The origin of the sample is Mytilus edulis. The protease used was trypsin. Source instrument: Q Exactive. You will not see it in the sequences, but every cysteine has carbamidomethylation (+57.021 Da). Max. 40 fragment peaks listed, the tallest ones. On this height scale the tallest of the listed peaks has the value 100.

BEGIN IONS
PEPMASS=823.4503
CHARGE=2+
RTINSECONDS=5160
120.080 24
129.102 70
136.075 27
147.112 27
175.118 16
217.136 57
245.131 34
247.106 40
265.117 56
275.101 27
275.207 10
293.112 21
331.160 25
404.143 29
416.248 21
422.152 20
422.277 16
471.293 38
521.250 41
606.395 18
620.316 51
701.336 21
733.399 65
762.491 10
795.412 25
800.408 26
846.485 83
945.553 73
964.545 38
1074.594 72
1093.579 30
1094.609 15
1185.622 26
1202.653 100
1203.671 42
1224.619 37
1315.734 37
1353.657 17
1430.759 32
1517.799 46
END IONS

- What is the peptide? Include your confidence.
  KSDIQEVILVGGMTR 0.99

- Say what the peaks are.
  m/z 1202.653: y11
m/z 846.485: y8
m/z 945.553: y9
m/z 1074.594: y10
m/z 733.399: y7
m/z 620.316: y6
m/z 1517.799: y14
m/z 521.250: y5
m/z 1315.734: y12
m/z 1430.759: y13
m/z 1185.622: y11-NH3
m/z 800.408: b7
m/z 331.160: b3
m/z 175.118: y1
Probably co-isolated: EYEMESDGVALFKK [z=2] - y1 147.112, y2 275.207, b2 293.112, b3 422.152, y3 422.277, y5 606.395, y9 964.545, y10 1093.579, y11 1224.619